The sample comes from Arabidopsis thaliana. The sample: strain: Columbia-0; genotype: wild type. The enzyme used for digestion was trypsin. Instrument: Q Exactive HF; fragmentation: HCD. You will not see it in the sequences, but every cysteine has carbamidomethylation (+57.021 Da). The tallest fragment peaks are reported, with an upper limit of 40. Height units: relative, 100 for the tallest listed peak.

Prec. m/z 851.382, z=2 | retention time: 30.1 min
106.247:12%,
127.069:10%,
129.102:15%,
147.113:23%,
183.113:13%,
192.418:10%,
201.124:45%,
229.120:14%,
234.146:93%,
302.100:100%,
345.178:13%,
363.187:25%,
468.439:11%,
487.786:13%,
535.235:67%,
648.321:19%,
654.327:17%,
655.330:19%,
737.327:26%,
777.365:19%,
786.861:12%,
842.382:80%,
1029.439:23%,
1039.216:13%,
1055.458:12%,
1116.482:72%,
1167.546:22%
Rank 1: EVNGSVSHDEIGDESK
Assignment confidence: very strong, 99%
Close rivals: none in contention
Monoisotopic mass: 1700.7489 Da | Bonds covered: 10 of 15 | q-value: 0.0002 | Measured neutral mass: 1700.749 Da | Order not shown by the fragments: N3-V6, H8-D9, G12-D13
Peak labels:
129.102: y1-H2O
147.113: y1
201.124: a2
229.120: b2
234.146: y2
302.100: internal GDE
345.178: y3-H2O
363.187: y3
535.235: y5
648.321: y6
737.327: y14^2
777.365: y7
786.861: y15^2
842.382: precursor-H2O^2
1029.439: y9
1116.482: y10